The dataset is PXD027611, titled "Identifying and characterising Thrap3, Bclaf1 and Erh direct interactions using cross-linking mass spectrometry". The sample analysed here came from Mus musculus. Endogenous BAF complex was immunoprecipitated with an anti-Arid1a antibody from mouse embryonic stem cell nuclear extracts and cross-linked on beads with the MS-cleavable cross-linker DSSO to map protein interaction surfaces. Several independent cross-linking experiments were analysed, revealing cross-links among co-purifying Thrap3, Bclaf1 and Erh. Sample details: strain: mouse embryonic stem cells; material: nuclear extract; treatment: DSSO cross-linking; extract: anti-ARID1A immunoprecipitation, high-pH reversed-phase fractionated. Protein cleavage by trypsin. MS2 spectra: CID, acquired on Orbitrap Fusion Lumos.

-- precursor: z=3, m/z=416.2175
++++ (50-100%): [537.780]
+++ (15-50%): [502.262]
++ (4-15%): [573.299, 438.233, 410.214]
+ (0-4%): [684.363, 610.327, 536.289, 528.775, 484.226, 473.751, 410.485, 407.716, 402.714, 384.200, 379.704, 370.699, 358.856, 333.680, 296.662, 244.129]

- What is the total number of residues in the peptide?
  Its length is 14 residues.

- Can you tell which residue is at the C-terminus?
  Arginine, R.

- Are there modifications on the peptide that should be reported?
  No, nothing to report.

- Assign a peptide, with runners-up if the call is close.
  TAAGAAGLAGGHHR (99%)

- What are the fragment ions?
  537.780  y12++
502.262  y11++
410.214  precursor-H2O+++
438.233  y9++
573.299  y13++
473.751  y10++
244.129  b3
402.714  y8++
684.363  b9
358.856  y12+++